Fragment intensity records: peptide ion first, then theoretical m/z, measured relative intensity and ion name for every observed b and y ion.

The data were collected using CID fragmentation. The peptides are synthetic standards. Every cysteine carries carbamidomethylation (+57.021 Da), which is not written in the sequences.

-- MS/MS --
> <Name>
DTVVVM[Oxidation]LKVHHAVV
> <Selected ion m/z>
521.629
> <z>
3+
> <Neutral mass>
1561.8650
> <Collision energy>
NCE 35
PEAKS
213.129 / 1 (y4 2+)
217.082 / 8 (b2)
217.155 / 8 (y2)
288.192 / 1 (y3)
316.150 / 5 (b3)
331.193 / 1 (y6 2+)
395.240 / 1 (y7 2+)
415.219 / 3 (b4)
425.251 / 2 (y4)
451.754 / 1 (b8 2+)
451.782 / 1 (y8 2+)
514.287 / 1 (b5)
525.300 / 1 (y9 2+)
562.310 / 1 (y5)
574.834 / 19 (y10 2+)
624.368 / 77 (y11 2+)
638.348 / 1 (b11 2+)
661.323 / 1 (b6)
661.378 / 1 (y6)
673.866 / 100 (b12 2+)
673.902 / 100 (y12 2+)
723.400 / 89 (b13 2+)
774.407 / 1 (b7)
789.473 / 1 (y7)
902.502 / 1 (b8)
902.557 / 1 (y8)
1001.570 / 1 (b9)

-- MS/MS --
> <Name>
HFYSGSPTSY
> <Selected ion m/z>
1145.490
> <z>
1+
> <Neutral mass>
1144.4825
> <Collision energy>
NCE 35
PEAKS
370.161 / 1 (y3)
448.198 / 10 (b3)
467.214 / 29 (y4)
535.230 / 9 (b4)
554.246 / 10 (y5)
592.251 / 11 (b5)
611.267 / 4 (y6)
679.283 / 100 (b6)
698.299 / 15 (y7)
776.336 / 5 (b7)
861.362 / 64 (y8)
877.384 / 23 (b8)
964.416 / 55 (b9)
1008.431 / 21 (y9)

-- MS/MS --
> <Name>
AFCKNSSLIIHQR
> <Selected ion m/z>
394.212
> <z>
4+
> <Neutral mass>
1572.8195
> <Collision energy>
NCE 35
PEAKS
147.417 / 3 (y3 3+)
152.092 / 1 (y2 2+)
175.119 / 8 (y1)
185.112 / 1 (y4 3+)
219.113 / 100 (b2)
220.622 / 28 (y3 2+)
254.123 / 4 (b4 2+)
260.501 / 7 (y6 3+)
277.164 / 45 (y4 2+)
303.178 / 32 (y2)
311.144 / 12 (b5 2+)
318.522 / 14 (y8 3+)
333.706 / 51 (y5 2+)
354.660 / 19 (b6 2+)
356.537 / 5 (y9 3+)
379.143 / 26 (b3)
398.176 / 3 (b7 2+)
424.557 / 6 (b11 3+)
440.236 / 82 (y3)
452.579 / 19 (y11 3+)
454.718 / 5 (b8 2+)
467.243 / 4 (b12 3+)
477.280 / 73 (y8 2+)
507.238 / 13 (b4)
511.260 / 6 (b9 2+)
534.301 / 26 (y9 2+)
553.320 / 61 (y4)
567.802 / 3 (b10 2+)
598.349 / 5 (y10 2+)
621.281 / 9 (b5)
636.332 / 1 (b11 2+)
666.405 / 10 (y5)
678.364 / 1 (y11 2+)
700.361 / 1 (b12 2+)
708.313 / 2 (b6)
751.898 / 1 (y12 2+)
779.489 / 1 (y6)
795.345 / 1 (b7)
866.521 / 1 (y7)
908.429 / 1 (b8)
1021.514 / 1 (b9)

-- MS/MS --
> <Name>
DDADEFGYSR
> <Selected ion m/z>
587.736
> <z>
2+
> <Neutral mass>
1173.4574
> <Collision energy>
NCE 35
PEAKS
175.119 / 3 (y1)
231.061 / 16 (b2)
262.151 / 30 (y2)
302.098 / 15 (b3)
315.156 / 1 (y5 2+)
379.677 / 1 (y6 2+)
417.125 / 24 (b4)
425.214 / 18 (y3)
437.190 / 1 (y7 2+)
472.709 / 8 (y8 2+)
482.236 / 96 (y4)
530.223 / 5 (y9 2+)
546.168 / 46 (b5)
629.304 / 100 (y5)
693.236 / 42 (b6)
750.258 / 11 (b7)
758.347 / 46 (y6)
873.374 / 51 (y7)
913.321 / 25 (b8)
944.411 / 28 (y8)
1000.353 / 4 (b9)
1059.438 / 1 (y9)

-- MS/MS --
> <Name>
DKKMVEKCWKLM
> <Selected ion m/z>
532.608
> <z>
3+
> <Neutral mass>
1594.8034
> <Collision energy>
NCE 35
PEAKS
150.058 / 1 (y1)
196.122 / 1 (y3 2+)
244.129 / 5 (b2)
252.136 / 1 (b4 2+)
263.142 / 10 (y2)
289.162 / 1 (y4 2+)
366.191 / 2 (b6 2+)
369.177 / 12 (y5 2+)
391.237 / 5 (y3)
430.239 / 12 (b7 2+)
433.225 / 12 (y6 2+)
497.746 / 8 (y7 2+)
503.265 / 5 (b4)
510.254 / 4 (b8 2+)
547.280 / 5 (y8 2+)
577.317 / 9 (y4)
602.333 / 16 (b5)
603.294 / 10 (b9 2+)
612.801 / 17 (y9 2+)
667.341 / 47 (b10 2+)
676.848 / 100 (y10 2+)
723.883 / 52 (b11 2+)
731.376 / 9 (b6)
737.347 / 17 (y5)
859.471 / 5 (b7)
865.442 / 3 (y6)
994.485 / 1 (y7)
1019.501 / 1 (b8)
1093.553 / 1 (y8)
1205.581 / 1 (b9)
1224.594 / 1 (y9)

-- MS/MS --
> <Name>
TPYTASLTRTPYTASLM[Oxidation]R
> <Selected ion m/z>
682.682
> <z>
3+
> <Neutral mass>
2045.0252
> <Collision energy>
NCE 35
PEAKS
199.108 / 3 (b2)
218.123 / 1 (y3 2+)
297.157 / 1 (y5 2+)
322.154 / 1 (y2)
347.681 / 1 (y6 2+)
362.171 / 10 (b3)
429.213 / 1 (y7 2+)
435.238 / 3 (y3)
463.219 / 9 (b4)
477.739 / 10 (y8 2+)
496.264 / 14 (b9 2+)
522.270 / 7 (y4)
528.263 / 4 (y9 2+)
534.256 / 14 (b5)
546.788 / 27 (b10 2+)
593.308 / 7 (y5)
595.314 / 5 (b11 2+)
606.314 / 18 (y10 2+)
621.288 / 5 (b6)
656.838 / 35 (y11 2+)
676.846 / 6 (b12 2+)
694.355 / 9 (y6)
713.380 / 29 (y12 2+)
727.370 / 9 (b13 2+)
734.372 / 4 (b7)
756.896 / 99 (y13 2+)
762.888 / 3 (b14 2+)
792.414 / 100 (y14 2+)
806.404 / 2 (b15 2+)
835.420 / 3 (b8)
842.938 / 94 (y15 2+)
857.419 / 4 (y7)
862.946 / 1 (b16 2+)
924.470 / 94 (y16 2+)
936.464 / 2 (b17 2+)
954.471 / 18 (y8)
972.996 / 4 (y17 2+)
991.521 / 7 (b9)
1055.519 / 5 (y9)
1092.568 / 6 (b10)
1189.621 / 1 (b11)
1211.620 / 1 (y10)
1352.684 / 1 (b12)
1453.732 / 1 (b13)
1524.769 / 1 (b14)

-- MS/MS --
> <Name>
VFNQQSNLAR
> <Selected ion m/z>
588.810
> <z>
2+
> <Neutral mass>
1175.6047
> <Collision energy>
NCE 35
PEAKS
175.119 / 7 (y1)
246.156 / 25 (y2)
247.144 / 22 (b2)
280.661 / 1 (y5 2+)
359.240 / 16 (y3)
361.187 / 12 (b3)
408.720 / 4 (y7 2+)
465.741 / 100 (y8 2+)
473.283 / 25 (y4)
489.246 / 22 (b4)
539.275 / 47 (y9 2+)
560.315 / 84 (y5)
617.304 / 27 (b5)
688.374 / 78 (y6)
704.336 / 6 (b6)
816.432 / 44 (y7)
818.379 / 6 (b7)
930.475 / 93 (y8)
931.463 / 40 (b8)
1002.500 / 12 (b9)
1077.544 / 2 (y9)

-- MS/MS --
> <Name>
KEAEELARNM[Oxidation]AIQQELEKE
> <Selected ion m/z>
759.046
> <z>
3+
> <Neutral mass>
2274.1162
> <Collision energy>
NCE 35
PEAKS
258.145 / 5 (b2)
276.155 / 12 (y2)
294.137 / 1 (b5 2+)
324.166 / 1 (y5 2+)
329.182 / 2 (b3)
386.198 / 2 (b7 2+)
388.195 / 1 (y6 2+)
405.198 / 6 (y3)
452.225 / 1 (y7 2+)
458.225 / 2 (b4)
464.248 / 4 (b8 2+)
518.282 / 8 (y4)
521.270 / 2 (b9 2+)
544.285 / 1 (y9 2+)
587.267 / 1 (b5)
630.306 / 10 (b11 2+)
647.325 / 4 (y5)
674.824 / 1 (y11 2+)
686.848 / 15 (b12 2+)
700.351 / 5 (b6)
771.388 / 3 (b7)
775.383 / 3 (y6)
788.393 / 6 (y13 2+)
814.907 / 9 (b14 2+)
844.935 / 16 (y14 2+)
879.428 / 26 (b15 2+)
903.442 / 14 (y7)
909.457 / 14 (y15 2+)
927.489 / 18 (b8)
935.970 / 27 (b16 2+)
973.978 / 12 (y16 2+)
1000.491 / 90 (b17 2+)
1009.497 / 78 (y17 2+)
1016.526 / 5 (y8)
1064.539 / 24 (b18 2+)
1074.018 / 100 (y18 2+)
1087.563 / 3 (y9)
1188.568 / 4 (b10)
1234.598 / 1 (y10)
1259.605 / 2 (b11)
1348.641 / 2 (y11)
1372.689 / 4 (b12)
1500.748 / 2 (b13)
1504.742 / 1 (y12)
1575.780 / 1 (y13)
1628.806 / 1 (b14)

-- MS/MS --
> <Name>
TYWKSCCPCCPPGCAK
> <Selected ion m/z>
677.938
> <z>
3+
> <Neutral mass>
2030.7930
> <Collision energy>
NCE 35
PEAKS
218.105 / 1 (y4 2+)
218.150 / 1 (y2)
265.118 / 4 (b2)
290.150 / 1 (b4 2+)
315.157 / 3 (y6 2+)
378.181 / 1 (y3)
395.173 / 2 (y7 2+)
435.202 / 1 (y4)
451.198 / 2 (b3)
475.188 / 2 (y8 2+)
493.697 / 1 (b7 2+)
523.714 / 16 (y9 2+)
532.255 / 5 (y5)
542.223 / 2 (b8 2+)
579.293 / 2 (b4)
603.730 / 8 (y10 2+)
622.238 / 5 (b9 2+)
629.308 / 20 (y6)
666.325 / 4 (b5)
683.745 / 1 (y11 2+)
702.254 / 6 (b10 2+)
727.261 / 5 (y12 2+)
750.780 / 1 (b11 2+)
789.338 / 6 (y7)
791.309 / 9 (y13 2+)
826.355 / 2 (b6)
827.817 / 1 (b13 2+)
884.348 / 100 (y14 2+)
907.832 / 1 (b14 2+)
943.351 / 3 (b15 2+)
949.369 / 1 (y8)
965.880 / 1 (y15 2+)
986.386 / 6 (b7)
1046.422 / 2 (y9)
1083.439 / 1 (b8)
1206.452 / 1 (y10)
1243.469 / 1 (b9)
1403.500 / 1 (b10)
1453.515 / 1 (y12)

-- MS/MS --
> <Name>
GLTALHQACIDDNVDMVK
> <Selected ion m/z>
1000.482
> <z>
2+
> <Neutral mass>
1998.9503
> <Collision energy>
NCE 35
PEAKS
343.198 / 4 (b4)
377.222 / 24 (y3)
456.282 / 10 (b5)
476.737 / 3 (b9 2+)
492.249 / 20 (y4)
533.279 / 2 (b10 2+)
590.793 / 4 (b11 2+)
591.317 / 6 (y5)
593.341 / 40 (b6)
640.286 / 5 (y11 2+)
648.306 / 6 (b12 2+)
704.316 / 15 (y12 2+)
705.328 / 74 (b13 2+)
705.360 / 74 (y6)
721.399 / 72 (b7)
754.862 / 12 (b14 2+)
772.845 / 90 (y13 2+)
792.436 / 65 (b8)
812.375 / 19 (b15 2+)
820.387 / 74 (y7)
829.387 / 26 (y14 2+)
864.906 / 26 (y15 2+)
877.895 / 21 (b16 2+)
915.430 / 36 (y16 2+)
927.430 / 25 (b17 2+)
935.414 / 49 (y8)
952.467 / 23 (b9)
1048.498 / 23 (y9)
1065.551 / 35 (b10)
1180.578 / 56 (b11)
1208.529 / 55 (y10)
1279.566 / 100 (y11)
1295.605 / 59 (b12)
1407.624 / 46 (y12)
1409.648 / 21 (b13)
1508.716 / 21 (b14)
1544.683 / 54 (y13)
1623.743 / 29 (b15)
1657.767 / 3 (y14)
1728.804 / 1 (y15)
1754.784 / 15 (b16)
1853.852 / 7 (b17)

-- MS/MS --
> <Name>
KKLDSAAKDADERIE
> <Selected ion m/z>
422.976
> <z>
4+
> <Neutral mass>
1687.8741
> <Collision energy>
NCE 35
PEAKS
129.102 / 2 (b2 2+)
148.060 / 9 (y1)
215.131 / 1 (b6 3+)
238.810 / 1 (b7 3+)
243.158 / 11 (b4 2+)
257.197 / 1 (b2)
261.145 / 3 (y2)
273.648 / 1 (y4 2+)
286.674 / 2 (b5 2+)
319.850 / 1 (b9 3+)
322.192 / 3 (b6 2+)
331.161 / 3 (y5 2+)
343.529 / 2 (b10 3+)
349.509 / 3 (y9 3+)
370.281 / 16 (b3)
373.188 / 4 (y10 3+)
381.872 / 18 (b11 3+)
402.198 / 19 (y11 3+)
417.246 / 12 (y3)
424.193 / 1 (y7 2+)
424.886 / 1 (b12 3+)
440.541 / 1 (y12 3+)
476.920 / 3 (b13 3+)
478.235 / 1 (y13 3+)
479.272 / 1 (b9 2+)
485.308 / 3 (b4)
488.241 / 8 (y8 2+)
514.614 / 24 (b14 3+)
514.790 / 24 (b10 2+)
520.934 / 18 (y14 3+)
523.759 / 100 (y9 2+)
546.288 / 35 (y4)
559.278 / 35 (y10 2+)
572.304 / 4 (b11 2+)
572.340 / 4 (b5)
602.794 / 88 (y11 2+)
643.377 / 3 (b6)
660.307 / 3 (y12 2+)
661.315 / 9 (y5)
714.414 / 1 (b7)
716.849 / 2 (y13 2+)
732.352 / 2 (y6)
847.379 / 2 (y7)
957.536 / 1 (b9)

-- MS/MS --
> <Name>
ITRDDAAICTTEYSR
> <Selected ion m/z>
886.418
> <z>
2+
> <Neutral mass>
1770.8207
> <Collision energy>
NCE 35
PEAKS
262.151 / 1 (y2)
371.240 / 5 (b3)
372.188 / 1 (b7 2+)
425.214 / 13 (y3)
486.267 / 18 (b4)
515.237 / 1 (y8 2+)
550.756 / 1 (y9 2+)
554.257 / 3 (y4)
559.269 / 1 (b10 2+)
586.274 / 1 (y10 2+)
601.294 / 69 (b5)
643.788 / 1 (y11 2+)
655.305 / 7 (y5)
672.331 / 5 (b6)
674.314 / 1 (b12 2+)
701.301 / 1 (y12 2+)
743.368 / 9 (b7)
756.352 / 9 (y6)
779.352 / 6 (y13 2+)
799.362 / 2 (b14 2+)
829.876 / 5 (y14 2+)
856.452 / 20 (b8)
916.383 / 24 (y7)
1016.483 / 5 (b9)
1029.467 / 19 (y8)
1100.504 / 20 (y9)
1117.531 / 3 (b10)
1171.541 / 100 (y10)
1218.578 / 3 (b11)
1286.568 / 27 (y11)
1347.621 / 24 (b12)
1401.595 / 14 (y12)
1510.684 / 4 (b13)
1597.716 / 4 (b14)

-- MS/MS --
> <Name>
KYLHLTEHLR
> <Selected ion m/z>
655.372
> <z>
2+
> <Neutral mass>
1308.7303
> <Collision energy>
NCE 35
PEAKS
288.203 / 6 (y2)
292.166 / 4 (b2)
328.180 / 1 (y5 2+)
328.200 / 1 (b5 2+)
405.250 / 14 (b3)
425.262 / 42 (y3)
443.245 / 1 (b7 2+)
453.251 / 44 (y7 2+)
509.793 / 44 (y8 2+)
511.775 / 2 (b8 2+)
542.309 / 30 (b4)
554.305 / 18 (y4)
568.317 / 6 (b9 2+)
591.325 / 100 (y9 2+)
756.440 / 6 (b6)
768.436 / 82 (y6)
885.483 / 15 (b7)
905.495 / 90 (y7)
1018.579 / 42 (y8)
1022.542 / 5 (b8)
1135.626 / 13 (b9)
1181.643 / 10 (y9)